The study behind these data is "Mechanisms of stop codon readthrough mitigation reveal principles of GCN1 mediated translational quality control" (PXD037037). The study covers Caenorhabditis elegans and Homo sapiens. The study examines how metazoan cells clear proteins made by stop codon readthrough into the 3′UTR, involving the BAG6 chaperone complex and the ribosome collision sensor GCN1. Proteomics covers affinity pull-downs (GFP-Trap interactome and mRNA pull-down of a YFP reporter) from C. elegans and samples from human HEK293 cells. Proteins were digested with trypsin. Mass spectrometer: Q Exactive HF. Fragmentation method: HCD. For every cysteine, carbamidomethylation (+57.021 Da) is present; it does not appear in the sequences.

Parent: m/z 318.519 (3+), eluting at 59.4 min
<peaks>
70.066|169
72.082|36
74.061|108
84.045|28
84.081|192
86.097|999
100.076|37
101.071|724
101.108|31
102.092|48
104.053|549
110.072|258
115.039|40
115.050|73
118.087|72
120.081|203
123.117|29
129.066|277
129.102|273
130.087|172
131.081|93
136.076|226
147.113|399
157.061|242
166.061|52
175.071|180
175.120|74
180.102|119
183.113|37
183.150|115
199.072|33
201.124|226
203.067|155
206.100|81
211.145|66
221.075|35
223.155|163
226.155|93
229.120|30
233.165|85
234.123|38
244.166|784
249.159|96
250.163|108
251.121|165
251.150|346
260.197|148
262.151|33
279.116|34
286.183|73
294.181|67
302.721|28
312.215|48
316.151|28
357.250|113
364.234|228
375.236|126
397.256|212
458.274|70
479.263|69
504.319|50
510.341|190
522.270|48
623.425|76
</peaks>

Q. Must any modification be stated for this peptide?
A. No, nothing to report.

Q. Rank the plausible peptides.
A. GASDIIHIK
How sure: firm

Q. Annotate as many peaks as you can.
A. 147.11 [y1], 74.06 [y1++], 260.20 [y2], 397.26 [y3], 510.34 [y4], 623.43 [y5], 312.22 [y5++], 129.07 [b2], 129.10 [y1-H2O], 130.09 [y1-NH3], 101.07 [a2], 316.15 [SDI internal], 364.23 [IIH internal], 479.26 [DIIH internal], 84.08 [immonium K-NH3], 86.10 [immonium L/I], 101.11 [immonium K], 110.07 [immonium H]

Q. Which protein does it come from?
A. Small ribosomal subunit protein eS4 (rps-4, Q9N3X2, Caenorhabditis elegans), residues 202 to 210.

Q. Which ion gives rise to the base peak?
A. m/z 86.097 is immonium L/I: the immonium ion of leucine or isoleucine.